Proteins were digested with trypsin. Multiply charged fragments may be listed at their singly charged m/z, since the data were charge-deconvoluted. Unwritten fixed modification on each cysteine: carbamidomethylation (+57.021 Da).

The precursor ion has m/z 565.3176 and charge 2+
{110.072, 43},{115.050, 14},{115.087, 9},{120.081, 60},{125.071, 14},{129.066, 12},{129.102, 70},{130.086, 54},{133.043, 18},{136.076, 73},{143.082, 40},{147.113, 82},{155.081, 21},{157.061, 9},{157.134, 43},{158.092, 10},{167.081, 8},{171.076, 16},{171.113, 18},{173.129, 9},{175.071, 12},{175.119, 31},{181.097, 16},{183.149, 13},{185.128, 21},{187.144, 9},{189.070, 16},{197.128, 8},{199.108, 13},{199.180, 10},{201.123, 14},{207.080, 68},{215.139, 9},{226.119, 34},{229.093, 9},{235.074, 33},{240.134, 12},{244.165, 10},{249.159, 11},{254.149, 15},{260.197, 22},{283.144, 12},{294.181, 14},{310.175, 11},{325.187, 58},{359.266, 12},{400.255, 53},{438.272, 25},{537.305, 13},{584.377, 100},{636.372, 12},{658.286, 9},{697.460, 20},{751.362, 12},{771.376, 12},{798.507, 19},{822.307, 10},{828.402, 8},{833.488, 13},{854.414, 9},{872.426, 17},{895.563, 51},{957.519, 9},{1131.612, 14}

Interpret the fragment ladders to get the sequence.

Taking the precursor at m/z 565.3176 with its charge of 2+, we get a neutral mass of 1128.621 Da.

y ladder, read from the C-terminal end, beginning with water plus a proton (19.018):
y1 147.113: +128.095 = K
y2 260.197: +113.084 = L/I
y3 359.266: +99.069 = V
y5 584.377: +225.111 = a gap that fits P + Q (order open)
y6 697.460: +113.083 = L/I
y7 798.507: +101.047 = T
y8 895.563: +97.056 = P
The last y ion falls 234.06 short of MH+, which corresponds to a gap that fits M(+15.99) + S (order open)

b series from the N-terminal end, starting value H+ (1.007):
b2 235.074: +234.067 = a gap that fits M(+15.99) + S (order open)
b ion 771.376: +536.302 = unidentified residues
From the last b ion up to MH+ less water: 340.24 = unidentified residues

Result: {234.067}PTL{225.111}VLK, incomplete where a mass is shown. Leu and Ile weigh the same, so both are written L.

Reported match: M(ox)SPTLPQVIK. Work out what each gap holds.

234.067 = M(ox)S (calculated 234.067)
225.111 = PQ (calculated 225.111)
Peptide mass: 1128.621 Da (calculated).

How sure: 99%
Ions assigned:
147.113,y1
260.197,y2
359.266,y3
584.377,y5
697.460,y6
798.507,y7
895.563,y8
235.074,b2
771.376,b7
129.102,y1-H2O
130.086,y1-NH3
171.076,b2-CH4SO
207.080,a2
325.187,int. PQV
438.272,int. LPQV
537.305,int. PTLPQ
636.372,int. PTLPQV